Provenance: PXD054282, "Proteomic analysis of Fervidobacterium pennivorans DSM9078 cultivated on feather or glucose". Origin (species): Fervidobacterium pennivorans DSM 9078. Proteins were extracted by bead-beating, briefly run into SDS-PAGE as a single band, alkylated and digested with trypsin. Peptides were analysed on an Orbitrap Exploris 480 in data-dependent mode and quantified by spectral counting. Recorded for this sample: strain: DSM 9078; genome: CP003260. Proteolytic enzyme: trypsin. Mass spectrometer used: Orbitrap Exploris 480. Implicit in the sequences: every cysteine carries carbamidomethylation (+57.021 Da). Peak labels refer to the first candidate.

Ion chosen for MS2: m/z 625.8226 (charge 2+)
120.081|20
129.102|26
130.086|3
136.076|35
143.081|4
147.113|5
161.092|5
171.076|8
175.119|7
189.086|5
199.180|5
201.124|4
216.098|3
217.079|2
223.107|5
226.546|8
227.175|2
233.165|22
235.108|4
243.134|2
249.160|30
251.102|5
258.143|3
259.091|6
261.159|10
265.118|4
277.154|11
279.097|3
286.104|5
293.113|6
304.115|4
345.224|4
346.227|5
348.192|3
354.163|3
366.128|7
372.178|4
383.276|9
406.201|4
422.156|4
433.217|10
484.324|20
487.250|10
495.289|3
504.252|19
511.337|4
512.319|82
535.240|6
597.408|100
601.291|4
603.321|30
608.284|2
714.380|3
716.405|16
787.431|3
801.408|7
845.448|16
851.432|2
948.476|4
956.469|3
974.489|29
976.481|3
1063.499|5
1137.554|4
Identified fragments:
mz,ion
136.08,imm(Y)
175.12,y1
249.16,a2
277.15,b2
354.16,internal-EEI-18
372.18,internal-EEI
406.20,b3
422.16,internal-YEE
433.22,y4
504.25,y5
535.24,b4
603.32,y6
716.41,y7
845.45,y8
974.49,y9
1137.55,y10
Sequence: LYEEIVAGNSR
Posterior probability: 99%
Calculated monoisotopic mass: 1249.6303 Da | Intensity explained: 33% | Bonds covered: 8 of 10 | Source protein: Transglutaminase-like superfamily protein (Ferpe_0160, H9U9X0) | Organism: Fervidobacterium pennivorans | Neutral mass: 1249.631 Da | Order not shown by the fragments: G8-S10